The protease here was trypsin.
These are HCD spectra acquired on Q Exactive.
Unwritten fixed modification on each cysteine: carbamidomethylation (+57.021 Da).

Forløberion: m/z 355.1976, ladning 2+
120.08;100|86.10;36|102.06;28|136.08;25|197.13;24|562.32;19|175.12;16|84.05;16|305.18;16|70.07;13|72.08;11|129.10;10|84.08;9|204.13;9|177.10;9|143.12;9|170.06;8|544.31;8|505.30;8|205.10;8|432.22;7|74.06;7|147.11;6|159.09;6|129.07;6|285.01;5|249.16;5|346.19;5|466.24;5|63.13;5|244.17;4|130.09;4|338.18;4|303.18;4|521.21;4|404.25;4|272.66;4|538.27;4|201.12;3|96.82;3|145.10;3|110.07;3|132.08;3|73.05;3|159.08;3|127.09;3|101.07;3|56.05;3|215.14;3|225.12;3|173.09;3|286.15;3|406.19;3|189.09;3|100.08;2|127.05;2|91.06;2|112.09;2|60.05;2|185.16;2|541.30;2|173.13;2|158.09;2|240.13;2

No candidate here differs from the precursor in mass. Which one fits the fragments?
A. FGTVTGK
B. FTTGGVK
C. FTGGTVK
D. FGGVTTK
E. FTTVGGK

Best fit: A
b and y ion matches: 7 for A, 2 for B, 3 for C, 4 for D and 3 for E.

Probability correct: 0.99
Annotation: 72.08 [Imm-V] | 74.06 [Imm-T] | 84.08 [Imm-K-NH3] | 120.08 [Imm-F] | 129.10 [y1-H2O] | 130.09 [y1-NH3] | 147.11 [y1] | 177.10 [a2] | 204.13 [y2] | 205.10 [b2] | 272.66 [y6-H2O 2+] | 305.18 [y3] | 346.19 [prec-H2O 2+] | 404.25 [y4] | 505.30 [y5] | 544.31 [y6-H2O] | 562.32 [y6]